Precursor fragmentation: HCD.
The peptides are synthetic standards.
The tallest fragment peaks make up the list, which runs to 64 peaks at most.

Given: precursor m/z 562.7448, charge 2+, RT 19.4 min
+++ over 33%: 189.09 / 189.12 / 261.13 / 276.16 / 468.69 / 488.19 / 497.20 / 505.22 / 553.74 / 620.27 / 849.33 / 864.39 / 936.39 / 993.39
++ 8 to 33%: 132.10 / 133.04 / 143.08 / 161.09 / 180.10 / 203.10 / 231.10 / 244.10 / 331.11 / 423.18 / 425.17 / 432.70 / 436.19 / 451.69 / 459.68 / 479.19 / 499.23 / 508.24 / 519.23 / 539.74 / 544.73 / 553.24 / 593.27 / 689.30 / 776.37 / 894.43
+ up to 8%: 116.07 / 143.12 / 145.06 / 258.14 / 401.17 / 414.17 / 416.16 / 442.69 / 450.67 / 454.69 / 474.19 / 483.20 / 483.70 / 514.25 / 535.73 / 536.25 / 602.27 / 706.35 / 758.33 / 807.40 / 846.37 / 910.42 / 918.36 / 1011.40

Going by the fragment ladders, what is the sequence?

Precursor record: m/z 562.7448 | charge 2+ | neutral mass 1123.475 Da.

Starting from water plus a proton (19.018), the y series reads from the C-terminus:
y1 132.10: +113.08 = L/I
y2 189.12: +57.02 = G
y3 276.16: +87.04 = S
y4 436.19: +160.03 = C(+57.02)
y6 620.27: +184.08 = possibly P + S (order not shown)
y7 776.37: +156.10 = R
MH+ minus the last y ion: 348.11 = an unread stretch

With a proton (1.007) as the starting point, the b ladder from the N-terminus reads:
b2 189.09: +188.08 = possibly S + T (order not shown)
b4 505.22: +316.13 = possibly C(+57.02) + R (order not shown)
b5 602.27: +97.05 = P
b6 689.30: +87.03 = S
b7 849.33: +160.03 = C(+57.02)
b9 993.39: +144.06 = possibly G + S (order not shown)
Step from the final b ion to the whole peptide (MH+ - H2O): 113.08 = L/I

Between the cleavages of b 189.09 and y 776.37, by the precursor mass: 160.03 = C(+57.02)

Putting the steps together: {188.08}C(+57.02)RPSC(+57.02)SGL. This is not a full sequence. Leu and Ile weigh the same, so both are written L.

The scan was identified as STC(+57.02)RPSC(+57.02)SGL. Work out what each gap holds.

188.08 Da is ST, whose residues add up to 188.080.
Its calculated mass is 1123.475 Da, and the precursor gives 1123.475.

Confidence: 99%
Peak annotations: precursor-H2O(2+) at 553.74; b9(2+) at 497.20; b4 at 505.22; y6 at 620.27; y2 at 189.12; b7 at 849.33; b9 at 993.39; b4-NH3 at 488.19; b8(2+) at 468.69; b2 at 189.09; y3 at 276.16; y1 at 132.10; b6 at 689.30; y7 at 776.37; a2 at 161.09; y4 at 436.19; y9(2+) at 519.23; b7(2+) at 425.17; immonium C(cam) at 133.04; b8-H2O(2+) at 459.68; b3-H2O at 331.11; b5 at 602.27; internal SG at 145.06; y3-H2O at 258.14; b8-H2O at 918.36; b7-H2O(2+) at 416.16